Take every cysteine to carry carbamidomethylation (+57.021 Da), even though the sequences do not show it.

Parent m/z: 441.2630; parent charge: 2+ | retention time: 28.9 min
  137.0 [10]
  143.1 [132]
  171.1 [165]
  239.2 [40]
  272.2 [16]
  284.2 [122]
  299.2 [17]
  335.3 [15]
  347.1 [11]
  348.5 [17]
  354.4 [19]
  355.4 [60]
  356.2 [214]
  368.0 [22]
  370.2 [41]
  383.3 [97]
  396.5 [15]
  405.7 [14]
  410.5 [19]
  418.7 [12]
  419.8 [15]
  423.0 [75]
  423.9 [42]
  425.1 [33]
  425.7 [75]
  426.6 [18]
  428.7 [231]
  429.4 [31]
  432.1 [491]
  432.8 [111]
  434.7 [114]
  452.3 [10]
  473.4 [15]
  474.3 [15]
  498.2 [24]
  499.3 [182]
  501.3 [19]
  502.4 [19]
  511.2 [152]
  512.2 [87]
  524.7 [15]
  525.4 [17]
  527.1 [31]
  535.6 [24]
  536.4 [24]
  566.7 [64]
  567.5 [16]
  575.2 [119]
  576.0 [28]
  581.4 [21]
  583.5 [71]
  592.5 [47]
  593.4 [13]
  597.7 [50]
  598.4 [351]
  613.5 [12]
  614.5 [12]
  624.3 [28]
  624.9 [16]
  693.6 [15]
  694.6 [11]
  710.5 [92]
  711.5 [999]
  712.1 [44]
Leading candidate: AVLVETNK[Label:13C(6)15N(2)] - firm, 99%
Formula: C32[13C]6H68N8[15N]2O13
Monoisotopic mass: 880.5109 Da
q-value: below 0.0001
Organism: Staphylococcus aureus
Residues whose order the peaks leave open: A1-V2, T6-K8
Peak identities: {"711.5": "y6+", "432.1": "precursor-H2O++", "598.4": "y5+", "356.2": "y6++", "499.3": "y4+", "171.1": "b2+", "143.1": "a2+", "284.2": "b3+", "383.3": "b4+", "370.2": "y3+", "581.4": "y5-NH3+"}

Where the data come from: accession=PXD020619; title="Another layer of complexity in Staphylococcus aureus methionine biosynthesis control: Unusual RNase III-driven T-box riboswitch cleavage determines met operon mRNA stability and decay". Sample species: Staphylococcus aureus subsp. aureus str. Newman. Peptides were generated by digestion with trypsin. Method used for fragmentation: CID. Low-resolution MS/MS; allow 0.5 m/z on fragment masses.